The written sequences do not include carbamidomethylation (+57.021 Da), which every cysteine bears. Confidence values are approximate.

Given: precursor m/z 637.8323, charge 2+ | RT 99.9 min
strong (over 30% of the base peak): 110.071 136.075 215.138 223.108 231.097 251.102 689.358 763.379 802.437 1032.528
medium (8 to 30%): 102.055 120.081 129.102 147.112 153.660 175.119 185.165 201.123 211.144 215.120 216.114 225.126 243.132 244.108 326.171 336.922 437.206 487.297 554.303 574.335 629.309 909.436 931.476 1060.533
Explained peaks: y1 +R at 175.119, y4 +AIQ at 487.297, y5 +S at 574.335, y6 +D at 689.358, y7 +L at 802.437, y8 +E at 931.476, y9 +T at 1032.528, b2 +EL at 243.132, b2-H2O at 225.126, b3-H2O at 326.171, a1 at 102.055, a2 at 215.138, parent-NH3++ at 629.309, TE internal at 231.097
Peptide: ELTELDSAIQR
Posterior probability: 99%
Modifications: none | Molecular formula: C53H91N15O21 | Calculated mass: 1273.6514 Da | Mass error: -1.1 ppm | Bond coverage: 7 of 10 | Source protein: chitin synthase (THAPSDRAFT_27836, B8BZ32) | Position in protein: 108-118 | Order not fixed by the main ion series: E1-L2, A8-Q10

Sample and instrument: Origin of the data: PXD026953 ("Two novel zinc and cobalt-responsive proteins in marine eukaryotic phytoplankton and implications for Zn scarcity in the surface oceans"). Log-phase biomass pooled from duplicate cultures; SDS/HEPES lysis, DTT/iodoacetamide, magnetic bead (SP3-like) cleanup, overnight trypsin digestion; reverse-phase LC-MS/MS on a Q Exactive, technical triplicate injections, spectral counting. Digest: trypsin. Measurements were performed with Q Exactive as the instrument.